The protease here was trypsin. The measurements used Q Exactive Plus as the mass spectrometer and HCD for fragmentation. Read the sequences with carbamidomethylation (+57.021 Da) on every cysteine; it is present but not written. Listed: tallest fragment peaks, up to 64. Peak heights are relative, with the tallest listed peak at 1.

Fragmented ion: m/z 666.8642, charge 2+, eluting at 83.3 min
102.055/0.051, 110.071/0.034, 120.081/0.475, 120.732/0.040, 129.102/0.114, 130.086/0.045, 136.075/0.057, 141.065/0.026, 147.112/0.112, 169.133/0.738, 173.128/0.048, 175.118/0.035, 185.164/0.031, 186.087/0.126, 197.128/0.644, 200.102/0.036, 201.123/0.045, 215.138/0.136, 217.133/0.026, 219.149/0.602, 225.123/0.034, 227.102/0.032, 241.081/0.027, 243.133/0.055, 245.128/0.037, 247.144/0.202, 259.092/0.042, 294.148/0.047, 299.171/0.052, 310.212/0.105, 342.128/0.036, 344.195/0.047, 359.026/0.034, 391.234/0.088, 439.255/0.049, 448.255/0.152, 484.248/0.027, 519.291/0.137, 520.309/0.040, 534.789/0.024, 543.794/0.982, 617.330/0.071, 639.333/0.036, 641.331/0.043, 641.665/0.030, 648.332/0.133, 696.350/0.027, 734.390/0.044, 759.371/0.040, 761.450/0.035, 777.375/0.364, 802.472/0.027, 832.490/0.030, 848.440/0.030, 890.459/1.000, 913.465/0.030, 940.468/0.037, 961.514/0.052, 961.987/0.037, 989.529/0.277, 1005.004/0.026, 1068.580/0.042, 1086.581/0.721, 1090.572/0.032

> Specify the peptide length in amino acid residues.
12 residues.

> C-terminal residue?
Lysine, written K.

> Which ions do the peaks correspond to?
102.055 is E immonium; 120.081 is F immonium; 129.102 is y1-18; 130.086 is y1-17; 147.112 is y1; 169.133 is int(PV-28); 197.128 is int(PV); 215.138 is int(IE-28); 217.133 is int(FP-28); 219.149 is a2; 225.123 is int(IE-18); 241.081 is int(EE-18); 243.133 is int(IE); 245.128 is int(FP); 247.144 is b2; 259.092 is int(EE); 310.212 is int(PVI); 344.195 is b3; 391.234 is y3; 439.255 is int(PVIE); 448.255 is y4; 519.291 is y5; 534.789 is y10-18^2; 543.794 is y10^2; 617.330 is y11^2; 639.333 is int(PVIEEA); 648.332 is y6; 759.371 is y7-18; 777.375 is y7; 890.459 is y8; 989.529 is y9; 1086.581 is y10

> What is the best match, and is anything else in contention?
1) VFPVIEEAGPFK, 99%

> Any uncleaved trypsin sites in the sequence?
None were missed.